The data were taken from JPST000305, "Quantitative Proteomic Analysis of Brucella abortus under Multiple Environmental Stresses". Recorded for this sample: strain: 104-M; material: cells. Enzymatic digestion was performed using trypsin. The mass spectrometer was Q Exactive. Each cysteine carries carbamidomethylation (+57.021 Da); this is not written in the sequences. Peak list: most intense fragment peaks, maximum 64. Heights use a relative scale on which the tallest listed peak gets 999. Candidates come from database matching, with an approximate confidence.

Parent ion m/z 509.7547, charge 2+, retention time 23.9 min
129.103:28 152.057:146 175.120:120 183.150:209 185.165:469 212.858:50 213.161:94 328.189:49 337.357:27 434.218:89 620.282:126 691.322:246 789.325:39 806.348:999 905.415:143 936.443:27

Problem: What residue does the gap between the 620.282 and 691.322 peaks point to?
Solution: The step is 71.040; alanine (A) has residue mass 71.037 and matches it.

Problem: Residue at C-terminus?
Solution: Residue: arginine (R).

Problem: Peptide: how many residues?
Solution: Peptide length = 10 residues.

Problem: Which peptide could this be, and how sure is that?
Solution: IVDAGEAGMR
Reliability: 99%

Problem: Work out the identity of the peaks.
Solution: 806.348: y8 | 185.165: a2 | 691.322: y7 | 905.415: y9 | 620.282: y6 | 175.120: y1 | 213.161: b2 | 434.218: y4 | 328.189: b3 | 789.325: y8-17